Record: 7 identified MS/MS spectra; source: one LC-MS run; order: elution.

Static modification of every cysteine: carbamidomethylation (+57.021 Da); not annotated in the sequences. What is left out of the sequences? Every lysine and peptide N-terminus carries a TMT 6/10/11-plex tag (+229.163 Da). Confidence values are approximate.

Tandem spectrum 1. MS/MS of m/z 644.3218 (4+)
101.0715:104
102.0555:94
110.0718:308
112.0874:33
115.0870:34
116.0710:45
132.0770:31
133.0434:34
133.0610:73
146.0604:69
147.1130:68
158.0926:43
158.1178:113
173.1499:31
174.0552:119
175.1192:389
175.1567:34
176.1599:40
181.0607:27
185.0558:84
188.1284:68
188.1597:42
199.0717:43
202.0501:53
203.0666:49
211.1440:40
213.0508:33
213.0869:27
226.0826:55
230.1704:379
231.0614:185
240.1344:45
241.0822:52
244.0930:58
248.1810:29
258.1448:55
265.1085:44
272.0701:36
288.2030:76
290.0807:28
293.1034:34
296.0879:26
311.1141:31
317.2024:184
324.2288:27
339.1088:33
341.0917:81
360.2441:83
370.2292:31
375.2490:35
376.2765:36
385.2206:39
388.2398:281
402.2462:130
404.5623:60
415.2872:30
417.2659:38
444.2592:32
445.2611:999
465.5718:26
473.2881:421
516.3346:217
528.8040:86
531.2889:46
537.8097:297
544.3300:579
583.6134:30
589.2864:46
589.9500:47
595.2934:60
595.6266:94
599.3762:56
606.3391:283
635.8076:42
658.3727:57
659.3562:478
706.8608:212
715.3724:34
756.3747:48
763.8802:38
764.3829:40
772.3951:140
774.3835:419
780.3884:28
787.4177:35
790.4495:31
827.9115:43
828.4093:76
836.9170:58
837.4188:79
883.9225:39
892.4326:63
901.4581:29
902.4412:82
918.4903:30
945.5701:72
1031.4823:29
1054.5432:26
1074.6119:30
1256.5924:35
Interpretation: SAGVDDQENW[Dioxidation]HEGKENIR [high, 90%]
Mods: dioxidation on W10
Mass error: +2.7 ppm
Share of listed intensity explained: 76%
Protein match: Cytosol aminopeptidase (Lap3, Q9CPY7)
Observed mass: 2573.258 Da
Identified fragments: 175.12 = y1; 288.20 = y2; 402.25 = y3; 531.29 = y4; 945.57 = y6; 473.29 = y6++; 1074.61 = y7; 537.81 = y7++; 606.34 = y8++; 404.56 = y8+++; 715.37 = y9++; 772.40 = y10++; 836.92 = y11++; 317.20 = b1; 388.24 = b2; 445.26 = b3; 544.33 = b4; 659.36 = b5; 774.38 = b6; 902.44 = b7; 1031.48 = b8; 158.09 = y1-NH3; 385.22 = y3-NH3; 528.80 = y7-H2O++; 706.86 = y9-NH3++; 763.88 = y10-NH3++; 827.91 = y11-H2O++; 828.41 = y11-NH3++; 892.43 = y12-NH3++; 370.23 = b2-H2O; 756.37 = b6-H2O; 360.24 = a2; 417.27 = a3; 516.33 = a4; 203.07 = int. DD-CO; 231.06 = int. DD; 244.09 = int. DQ; 415.29 = int. GK; 658.37 = int. GKEN; 101.07 = imm(Q); 102.06 = imm(E); 110.07 = imm(H); 112.09 = imm(R-NH3); 230.17 = cleaved tag; 764.38 = y10-NH3++ isotope; 837.42 = y11++ isotope

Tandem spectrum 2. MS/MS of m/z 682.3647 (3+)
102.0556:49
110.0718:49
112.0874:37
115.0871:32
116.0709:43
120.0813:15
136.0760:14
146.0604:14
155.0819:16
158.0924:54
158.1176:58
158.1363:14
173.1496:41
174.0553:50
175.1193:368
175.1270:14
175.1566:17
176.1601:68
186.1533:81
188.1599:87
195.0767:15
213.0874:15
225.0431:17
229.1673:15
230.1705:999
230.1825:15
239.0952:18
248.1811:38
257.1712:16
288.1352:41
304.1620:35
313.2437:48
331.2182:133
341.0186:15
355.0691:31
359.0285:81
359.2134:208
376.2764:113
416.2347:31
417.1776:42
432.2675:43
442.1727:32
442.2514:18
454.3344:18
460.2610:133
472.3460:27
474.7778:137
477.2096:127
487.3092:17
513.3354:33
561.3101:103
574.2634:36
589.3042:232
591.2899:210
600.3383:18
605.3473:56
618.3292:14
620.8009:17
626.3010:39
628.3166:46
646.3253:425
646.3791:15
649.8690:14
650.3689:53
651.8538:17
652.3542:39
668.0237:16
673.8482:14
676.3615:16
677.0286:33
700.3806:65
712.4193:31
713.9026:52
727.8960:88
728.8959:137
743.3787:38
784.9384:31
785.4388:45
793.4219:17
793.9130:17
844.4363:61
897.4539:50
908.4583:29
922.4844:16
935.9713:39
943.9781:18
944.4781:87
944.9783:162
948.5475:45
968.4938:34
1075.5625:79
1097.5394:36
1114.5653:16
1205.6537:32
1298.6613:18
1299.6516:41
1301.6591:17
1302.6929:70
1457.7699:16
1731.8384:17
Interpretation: ETEGPPGAEKPW[Trp->Kynurenin]ER [high, 90%]
Mods: oxidation to kynurenine on W12
Mass error: +4.5 ppm
Share of listed intensity explained: 65%
Protein match: Uncharacterized protein C4orf54 homolog (E0CYV9)
Observed mass: 2044.072 Da
Identified fragments: 175.12 = y1; 304.16 = y2; 591.29 = y4; 948.55 = y5; 474.78 = y5++; 1205.65 = y8; 1302.69 = y9; 651.85 = y9++; 700.38 = y10++; 728.90 = y11++; 359.21 = b1; 460.26 = b2; 589.30 = b3; 646.33 = b4; 743.38 = b5; 897.45 = b7; 968.49 = b8; 1097.54 = b9; 727.90 = b10++; 158.09 = y1-NH3; 477.21 = y3-NH3; 574.26 = y4-NH3; 442.25 = b2-H2O; 628.32 = b4-H2O; 331.22 = a1; 432.27 = a2; 561.31 = a3; 618.33 = a4; 676.36 = p-H2O+++; 155.08 = int. GP; 288.14 = int. PW[Trp->Kynurenin]; 417.18 = int. PW[Trp->Kynurenin]E; 487.31 = int. EK; 712.42 = int. PGAEK; 102.06 = imm(E); 112.09 = imm(R-NH3); 230.17 = cleaved tag

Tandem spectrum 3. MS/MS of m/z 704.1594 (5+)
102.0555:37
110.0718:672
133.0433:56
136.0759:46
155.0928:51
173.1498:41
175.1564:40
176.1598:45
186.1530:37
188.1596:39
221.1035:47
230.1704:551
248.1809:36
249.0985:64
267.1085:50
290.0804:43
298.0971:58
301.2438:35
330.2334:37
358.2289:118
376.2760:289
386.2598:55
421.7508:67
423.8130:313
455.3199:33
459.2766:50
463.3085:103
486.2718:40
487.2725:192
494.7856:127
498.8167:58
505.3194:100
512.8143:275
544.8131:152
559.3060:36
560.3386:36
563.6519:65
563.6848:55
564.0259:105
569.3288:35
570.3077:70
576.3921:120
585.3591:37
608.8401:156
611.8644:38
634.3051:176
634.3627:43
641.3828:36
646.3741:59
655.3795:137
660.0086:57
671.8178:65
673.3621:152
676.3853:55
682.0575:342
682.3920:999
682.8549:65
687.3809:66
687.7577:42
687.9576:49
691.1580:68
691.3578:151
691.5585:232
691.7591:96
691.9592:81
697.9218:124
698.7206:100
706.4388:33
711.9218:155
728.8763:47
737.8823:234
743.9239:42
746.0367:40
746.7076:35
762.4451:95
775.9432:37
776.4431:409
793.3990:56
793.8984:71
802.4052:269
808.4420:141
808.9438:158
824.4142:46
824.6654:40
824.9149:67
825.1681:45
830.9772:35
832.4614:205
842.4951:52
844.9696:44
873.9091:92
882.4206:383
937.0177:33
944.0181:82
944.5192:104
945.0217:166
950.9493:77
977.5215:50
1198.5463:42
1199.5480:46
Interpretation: QEM[Oxidation]PKPTSLEHCEEEVERPTEEK selected as M+1 [very high, 98%]
Mods: oxidation on M3
Share of listed intensity explained: 48%
Protein match: Cardiomyopathy-associated protein 5 (Cmya5, Q70KF4)
Observed mass: 3515.761 Da (M+1 peak)
Identified fragments: 376.28 = y1; 505.32 = y2; 634.36 = y3; 832.46 = y5; 494.79 = y6++; 559.31 = y7++; 608.84 = y8++; 673.36 = y9++; 737.88 = y10++; 802.41 = y11++; 882.42 = y12++; 950.95 = y13++; 358.23 = b1; 487.27 = b2; 634.31 = b3; 544.81 = b5++; 687.38 = b8++; 743.92 = b9++; 808.44 = b10++; 486.27 = y6-NH3++; 728.88 = y10-H2O++; 793.40 = y11-H2O++; 793.90 = y11-NH3++; 873.91 = y12-NH3++; 570.31 = b3-CH4SO; 330.23 = a1; 459.28 = a2; 691.16 = p-CH4SO^5; 102.06 = imm(E); 110.07 = imm(H); 133.04 = imm(C(cam)); 230.17 = cleaved tag; 691.36 = p-CH4SO^5 isotope; 691.56 = p-CH4SO^5 2nd isotope; 691.76 = p-CH4SO^5 3rd isotope; 808.94 = b10++ isotope

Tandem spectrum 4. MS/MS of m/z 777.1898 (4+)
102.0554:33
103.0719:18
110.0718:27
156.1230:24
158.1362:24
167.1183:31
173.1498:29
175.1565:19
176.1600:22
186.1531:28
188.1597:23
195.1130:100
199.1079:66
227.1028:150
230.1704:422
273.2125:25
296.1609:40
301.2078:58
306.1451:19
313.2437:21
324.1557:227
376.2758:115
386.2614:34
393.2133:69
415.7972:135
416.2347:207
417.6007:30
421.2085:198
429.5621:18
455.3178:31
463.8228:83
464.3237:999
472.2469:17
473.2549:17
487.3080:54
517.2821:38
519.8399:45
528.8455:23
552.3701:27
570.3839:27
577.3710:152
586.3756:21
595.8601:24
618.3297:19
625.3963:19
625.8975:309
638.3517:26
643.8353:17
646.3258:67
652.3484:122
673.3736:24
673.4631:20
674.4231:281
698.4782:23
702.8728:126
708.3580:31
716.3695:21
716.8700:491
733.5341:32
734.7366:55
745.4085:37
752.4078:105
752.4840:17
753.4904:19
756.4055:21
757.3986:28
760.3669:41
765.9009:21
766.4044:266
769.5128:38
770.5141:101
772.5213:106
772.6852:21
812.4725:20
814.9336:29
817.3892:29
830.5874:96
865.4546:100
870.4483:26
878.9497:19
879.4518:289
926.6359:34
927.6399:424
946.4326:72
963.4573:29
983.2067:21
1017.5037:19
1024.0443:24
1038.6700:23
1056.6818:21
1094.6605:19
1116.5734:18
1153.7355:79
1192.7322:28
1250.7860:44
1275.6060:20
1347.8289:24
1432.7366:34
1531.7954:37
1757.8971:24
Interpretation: ADTENGEKEVPEPPPEPPKK selected as M+1 [very high, 99%]
Mods: only the fixed ones
Share of listed intensity explained: 79%
Protein match: Ryanodine receptor 1 (Ryr1, E9PZQ0)
Observed mass: 3104.730 Da (M+1 peak)
Identified fragments: 376.28 = y1; 733.53 = y2; 830.59 = y3; 415.80 = y3++; 927.64 = y4; 464.32 = y4++; 1056.68 = y5; 528.85 = y5++; 1153.74 = y6; 577.37 = y6++; 1250.79 = y7; 625.90 = y7++; 417.60 = y7+++; 1347.83 = y8; 674.42 = y8++; 301.21 = b1; 416.23 = b2; 517.28 = b3; 646.33 = b4; 760.37 = b5; 817.39 = b6; 946.43 = b7; 652.35 = b8++; 1432.74 = b9; 716.87 = b9++; 1531.80 = b10; 766.40 = b10++; 814.93 = b11++; 1757.90 = b12; 879.45 = b12++; 1038.67 = y5-H2O; 519.84 = y5-H2O++; 643.84 = b8-NH3++; 708.36 = b9-NH3++; 757.40 = b10-H2O++; 870.45 = b12-H2O++; 273.21 = a1; 618.33 = a4; 772.69 = p-NH3++++; 167.12 = int. PP-CO; 195.11 = int. PP; 199.11 = int. PE-CO; 227.10 = int. PE; 306.15 = int. PEP-H2O; 324.16 = int. PEP; 421.21 = int. PEPP; 455.32 = int. PK; 487.31 = int. EK; 552.37 = int. PPK; 586.38 = int. KEV; 673.37 = int. GEKE; 102.06 = imm(E); 230.17 = cleaved tag

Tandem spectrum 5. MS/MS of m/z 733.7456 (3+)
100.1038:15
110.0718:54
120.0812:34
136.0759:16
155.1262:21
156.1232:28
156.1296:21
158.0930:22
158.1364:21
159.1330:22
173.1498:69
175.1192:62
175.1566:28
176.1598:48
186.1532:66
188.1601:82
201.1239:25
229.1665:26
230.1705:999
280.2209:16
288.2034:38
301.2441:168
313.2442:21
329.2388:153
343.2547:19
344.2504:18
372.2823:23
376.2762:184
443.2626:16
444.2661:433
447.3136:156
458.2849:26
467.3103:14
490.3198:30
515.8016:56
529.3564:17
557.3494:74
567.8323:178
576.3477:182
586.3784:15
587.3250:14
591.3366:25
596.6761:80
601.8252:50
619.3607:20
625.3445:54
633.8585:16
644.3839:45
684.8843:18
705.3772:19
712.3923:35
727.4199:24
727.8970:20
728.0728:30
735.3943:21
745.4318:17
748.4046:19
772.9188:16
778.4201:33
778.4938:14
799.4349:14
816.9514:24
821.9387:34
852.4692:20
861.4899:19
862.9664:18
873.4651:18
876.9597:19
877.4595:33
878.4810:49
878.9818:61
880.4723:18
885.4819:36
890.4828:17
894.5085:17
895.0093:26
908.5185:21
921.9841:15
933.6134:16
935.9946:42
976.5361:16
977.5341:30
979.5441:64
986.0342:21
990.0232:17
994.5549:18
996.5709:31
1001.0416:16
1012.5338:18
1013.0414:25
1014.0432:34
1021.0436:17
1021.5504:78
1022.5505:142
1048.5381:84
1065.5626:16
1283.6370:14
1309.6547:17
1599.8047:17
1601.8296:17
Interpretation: VDLSTSTDW[Dioxidation]KEAK [high, 90%]
Mods: dioxidation on W9
Mass error: +5.0 ppm
Share of listed intensity explained: 56%
Protein match: ADP-ribose glycohydrolase MACROD1 (Macrod1, Q922B1)
Observed mass: 2198.215 Da
Identified fragments: 376.28 = y1; 447.31 = y2; 933.61 = y4; 467.31 = y4++; 633.86 = y6++; 727.90 = y8++; 778.42 = y9++; 821.94 = y10++; 878.48 = y11++; 935.99 = y12++; 329.24 = b1; 444.27 = b2; 557.35 = b3; 644.38 = b4; 745.43 = b5; 1048.54 = b8; 876.96 = b11++; 567.83 = y5-NH3++; 625.34 = y6-NH3++; 727.42 = b5-H2O; 301.24 = a1; 529.36 = a3; 728.07 = p-NH3+++; 705.38 = int. W[Dioxidation]KE; 230.17 = cleaved tag; 877.46 = b11++ isotope; 878.98 = y11++ isotope

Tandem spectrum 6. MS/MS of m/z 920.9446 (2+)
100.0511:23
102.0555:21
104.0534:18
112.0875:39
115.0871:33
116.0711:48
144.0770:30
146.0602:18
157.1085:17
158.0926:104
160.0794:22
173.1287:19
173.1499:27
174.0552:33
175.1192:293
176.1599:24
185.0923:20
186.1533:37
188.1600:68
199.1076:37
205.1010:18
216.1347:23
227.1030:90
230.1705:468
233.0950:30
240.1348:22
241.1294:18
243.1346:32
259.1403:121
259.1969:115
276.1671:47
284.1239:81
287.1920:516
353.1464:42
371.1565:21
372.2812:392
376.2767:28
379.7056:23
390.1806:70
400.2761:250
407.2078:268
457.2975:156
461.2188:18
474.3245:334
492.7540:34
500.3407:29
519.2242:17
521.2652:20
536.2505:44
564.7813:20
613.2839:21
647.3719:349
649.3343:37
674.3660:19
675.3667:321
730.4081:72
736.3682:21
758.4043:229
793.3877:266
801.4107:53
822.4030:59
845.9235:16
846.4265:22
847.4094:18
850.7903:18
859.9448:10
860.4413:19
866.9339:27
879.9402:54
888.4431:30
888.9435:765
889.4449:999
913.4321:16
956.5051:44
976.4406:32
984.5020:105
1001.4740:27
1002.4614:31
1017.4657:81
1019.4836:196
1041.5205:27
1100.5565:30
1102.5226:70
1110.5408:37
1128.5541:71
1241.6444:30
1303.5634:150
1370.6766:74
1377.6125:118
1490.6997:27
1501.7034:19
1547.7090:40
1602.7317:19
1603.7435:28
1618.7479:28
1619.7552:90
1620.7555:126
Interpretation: GIGW[Dioxidation]M[Oxidation]PEGSIEMTR [high, 90%]
Mods: dioxidation on W4 and oxidation on M5
Mass error: +2.6 ppm
Share of listed intensity explained: 75%
Protein match: Nebulin (Neb, A0A571BF58)
Observed mass: 1839.875 Da
Identified fragments: 175.12 = y1; 276.17 = y2; 407.21 = y3; 536.25 = y4; 649.33 = y5; 736.37 = y6; 793.39 = y7; 1019.48 = y9; 287.19 = b1; 400.28 = b2; 457.30 = b3; 675.37 = b4; 822.40 = b5; 157.11 = y1-H2O; 158.09 = y1-NH3; 259.14 = y2-NH3; 390.18 = y3-NH3; 519.22 = y4-NH3; 1001.47 = y9-H2O; 1002.46 = y9-NH3; 1102.52 = y10-CH4SO; 1377.61 = y12-CH4SO; 1490.70 = y13-CH4SO; 758.40 = b5-CH4SO; 984.50 = b7-CH4SO; 1041.52 = b8-CH4SO; 1128.55 = b9-CH4SO; 1241.64 = b10-CH4SO; 1370.68 = b11-CH4SO; 1547.71 = b12-H2O; 259.20 = a1; 372.28 = a2; 647.37 = a4; 888.94 = p-CH4SO++; 284.12 = int. PEG; 371.16 = int. PEGS; 613.28 = int. PEGSIE; 102.06 = imm(E); 104.05 = imm(M); 112.09 = imm(R-NH3); 230.17 = cleaved tag; 889.44 = p-CH4SO++ isotope

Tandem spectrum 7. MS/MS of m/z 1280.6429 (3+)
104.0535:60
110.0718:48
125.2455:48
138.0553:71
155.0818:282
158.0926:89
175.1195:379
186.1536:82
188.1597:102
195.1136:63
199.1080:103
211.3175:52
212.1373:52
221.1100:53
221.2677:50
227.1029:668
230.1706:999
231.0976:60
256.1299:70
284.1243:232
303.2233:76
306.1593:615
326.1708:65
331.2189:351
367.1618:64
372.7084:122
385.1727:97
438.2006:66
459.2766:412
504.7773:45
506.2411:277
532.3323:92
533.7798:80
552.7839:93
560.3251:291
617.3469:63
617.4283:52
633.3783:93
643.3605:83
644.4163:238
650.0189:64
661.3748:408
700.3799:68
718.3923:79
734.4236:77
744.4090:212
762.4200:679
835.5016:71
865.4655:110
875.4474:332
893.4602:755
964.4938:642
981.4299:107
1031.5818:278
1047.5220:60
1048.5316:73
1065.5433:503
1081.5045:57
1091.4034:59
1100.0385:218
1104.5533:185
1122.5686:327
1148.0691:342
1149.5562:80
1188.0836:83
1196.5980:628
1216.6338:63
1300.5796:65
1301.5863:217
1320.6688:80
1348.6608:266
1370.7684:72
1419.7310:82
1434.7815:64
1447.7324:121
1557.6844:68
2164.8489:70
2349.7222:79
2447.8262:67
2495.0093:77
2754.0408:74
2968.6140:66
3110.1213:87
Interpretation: TQTTTMATGPEVPPPWKQEGYVASSTEAEMR selected as M+1 [very high, 99%]
Mods: only the fixed ones
Share of listed intensity explained: 79%
Protein match: Titin (Ttn, A2ASS6)
Observed mass: 3838.907 Da (M+1 peak)
Identified fragments: 175.12 = y1; 306.16 = y2; 506.24 = y4; 981.43 = y9; 1300.58 = y12; 1557.68 = y14; 1148.07 = y18++; 1196.60 = y19++; 331.22 = b1; 459.28 = b2; 560.33 = b3; 661.37 = b4; 762.42 = b5; 893.46 = b6; 964.49 = b7; 1065.54 = b8; 1122.57 = b9; 1348.66 = b11; 1447.73 = b12; 158.09 = y1-NH3; 1188.08 = y19-NH3++; 643.36 = b4-H2O; 744.41 = b5-H2O; 875.45 = b6-H2O; 1104.55 = b9-H2O; 303.22 = a1; 532.33 = a3; 633.38 = a4; 734.42 = a5; 865.47 = a6; 1320.67 = a11; 1419.73 = a12; 155.08 = int. GP; 195.11 = int. PP; 199.11 = int. PE-CO; 227.10 = int. PE; 231.10 = int. TE; 256.13 = int. TGP; 284.12 = int. GPE; 326.17 = int. PEV; 385.17 = int. TGPE; 835.50 = int. PPPWK; 104.05 = imm(M); 230.17 = cleaved tag; 1301.59 = y12 isotope

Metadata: Sample organism: Mus musculus. Proteins were cut into peptides with trypsin. Instrument: Q Exactive (fragmentation by HCD).